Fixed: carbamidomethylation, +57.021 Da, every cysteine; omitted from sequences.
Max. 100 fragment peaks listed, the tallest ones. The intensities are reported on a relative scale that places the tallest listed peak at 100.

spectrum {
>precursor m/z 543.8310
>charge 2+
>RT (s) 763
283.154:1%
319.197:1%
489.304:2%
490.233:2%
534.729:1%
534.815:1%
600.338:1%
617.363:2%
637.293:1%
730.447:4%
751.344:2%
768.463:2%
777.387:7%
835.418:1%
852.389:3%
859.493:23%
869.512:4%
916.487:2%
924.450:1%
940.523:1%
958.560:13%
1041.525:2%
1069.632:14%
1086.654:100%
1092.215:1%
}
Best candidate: KVELQGLTAK
How sure: 0.99
PTMs: none | Molecular formula: C48H87N13O15 | Bond coverage: 7 of 9 | Protein's organism: Phytophthora nicotianae
Annotated peaks: y3 319.197, y5 489.304, y6-17 600.338, y6 617.363, y7 730.447, b7 768.463, y8 859.493, b8 869.512, y9 958.560, p 1086.654

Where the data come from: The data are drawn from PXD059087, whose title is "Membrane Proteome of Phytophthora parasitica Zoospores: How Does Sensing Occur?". The sample was sourced from Phytophthora nicotianae. Experimental condition: material: zoospore flagella membrane fraction; time: zoospore stage; medium: V8 liquid medium, then 2% water agar for 7 days, zoospores released in water; extract: membrane-enriched (Mem-PER), SDS-PAGE gel band in-gel tryptic digest. Peptides were produced with trypsin as the protease. The peptides were measured on timsTOF Pro.